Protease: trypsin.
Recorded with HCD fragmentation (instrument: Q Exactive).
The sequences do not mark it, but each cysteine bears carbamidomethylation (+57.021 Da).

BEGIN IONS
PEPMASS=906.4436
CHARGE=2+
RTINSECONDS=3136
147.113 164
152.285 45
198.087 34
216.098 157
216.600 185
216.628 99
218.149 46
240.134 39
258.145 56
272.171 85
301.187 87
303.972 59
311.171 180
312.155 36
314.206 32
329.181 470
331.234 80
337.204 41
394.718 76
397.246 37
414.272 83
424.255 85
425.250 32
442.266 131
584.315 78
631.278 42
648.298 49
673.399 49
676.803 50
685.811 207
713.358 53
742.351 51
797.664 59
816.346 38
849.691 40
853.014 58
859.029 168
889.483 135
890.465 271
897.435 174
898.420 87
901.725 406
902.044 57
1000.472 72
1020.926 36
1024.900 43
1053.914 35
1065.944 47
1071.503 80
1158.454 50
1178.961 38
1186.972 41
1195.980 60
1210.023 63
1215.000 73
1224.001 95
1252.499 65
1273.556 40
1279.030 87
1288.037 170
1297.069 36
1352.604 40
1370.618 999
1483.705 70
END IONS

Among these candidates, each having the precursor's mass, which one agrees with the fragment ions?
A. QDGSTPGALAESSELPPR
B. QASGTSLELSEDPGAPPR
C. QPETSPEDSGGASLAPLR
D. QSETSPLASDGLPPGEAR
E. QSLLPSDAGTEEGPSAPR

It's E: QSLLPSDAGTEEGPSAPR.

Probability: 99%
Peaks accounted for:
1370.618,y(14)
329.181,b(3)
685.811,y(14)^2
311.171,b(3)-H2O
897.435,precursor-H2O^2
216.098,b(2)
442.266,b(4)
301.187,a(3)
272.171,y(2)
424.255,b(4)-H2O
414.272,a(4)
1071.503,y(11)
584.315,y(6)
1000.472,y(10)
1483.705,y(15)
713.358,y(7)
742.351,y(15)^2
676.803,y(14)-H2O^2
1352.604,y(14)-H2O
1273.556,y(13)
312.155,b(3)-NH3
198.087,b(2)-H2O
314.206,SLL internal